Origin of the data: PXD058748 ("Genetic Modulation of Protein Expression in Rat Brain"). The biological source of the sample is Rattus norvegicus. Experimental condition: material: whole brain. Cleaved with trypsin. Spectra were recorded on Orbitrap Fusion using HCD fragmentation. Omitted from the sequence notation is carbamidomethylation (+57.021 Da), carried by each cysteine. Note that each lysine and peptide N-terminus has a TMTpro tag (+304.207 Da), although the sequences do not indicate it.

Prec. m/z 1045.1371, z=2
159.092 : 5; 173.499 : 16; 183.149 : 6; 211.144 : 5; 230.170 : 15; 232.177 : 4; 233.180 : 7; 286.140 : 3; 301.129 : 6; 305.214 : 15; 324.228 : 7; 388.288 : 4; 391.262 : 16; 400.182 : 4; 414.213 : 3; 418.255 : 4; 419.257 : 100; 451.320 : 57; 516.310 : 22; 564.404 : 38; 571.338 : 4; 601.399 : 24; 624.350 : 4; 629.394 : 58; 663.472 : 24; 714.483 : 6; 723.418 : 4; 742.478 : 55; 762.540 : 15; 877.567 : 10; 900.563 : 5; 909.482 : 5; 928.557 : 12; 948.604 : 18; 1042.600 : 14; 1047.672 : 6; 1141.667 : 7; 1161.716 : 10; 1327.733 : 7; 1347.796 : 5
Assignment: NPILWNVADVVIK (confidence 0.99)
Modified residues: only the fixed ones
Formula: C86[13C]14H163N19[15N]4O24
Monoisotopic mass: 2088.2592 Da
Precursor error: +0.2 ppm
Bonds covered: 12 of 12
From protein: Dolichyl-diphosphooligosaccharide--protein glycosyltransferase subunit 2 (Rpn2, P25235)
Residues: 492-504
Protein's organism: Rattus norvegicus
Precursor neutral mass: 2088.260 Da
Order not fixed by the main ion series: none
Marked peaks:
159.092 : 5 (imm W); 173.499 : 16 (?); 183.149 : 6 (internal PI-CO); 211.144 : 5 (internal PI); 230.170 : 15 (?); 232.177 : 4 (?); 233.180 : 7 (?); 286.140 : 3 (internal VAD); 301.129 : 6 (internal WN); 305.214 : 15 (intact tag); 324.228 : 7 (internal PIL); 388.288 : 4 (?); 391.262 : 16 (a1); 400.182 : 4 (internal NVAD); 414.213 : 3 (internal LWN); 418.255 : 4 (?); 419.257 : 100 (b1); 451.320 : 57 (y1); 516.310 : 22 (b2); 564.404 : 38 (y2); 571.338 : 4 (?); 601.399 : 24 (a3); 624.350 : 4 (internal PILWN); 629.394 : 58 (b3); 663.472 : 24 (y3); 714.483 : 6 (a4); 723.418 : 4 (internal PILWNV); 742.478 : 55 (b4); 762.540 : 15 (y4); 877.567 : 10 (y5); 900.563 : 5 (a5); 909.482 : 5 (?); 928.557 : 12 (b5); 948.604 : 18 (y6); 1042.600 : 14 (b6); 1047.672 : 6 (y7); 1141.667 : 7 (b7); 1161.716 : 10 (y8); 1327.733 : 7 (b9); 1347.796 : 5 (y9)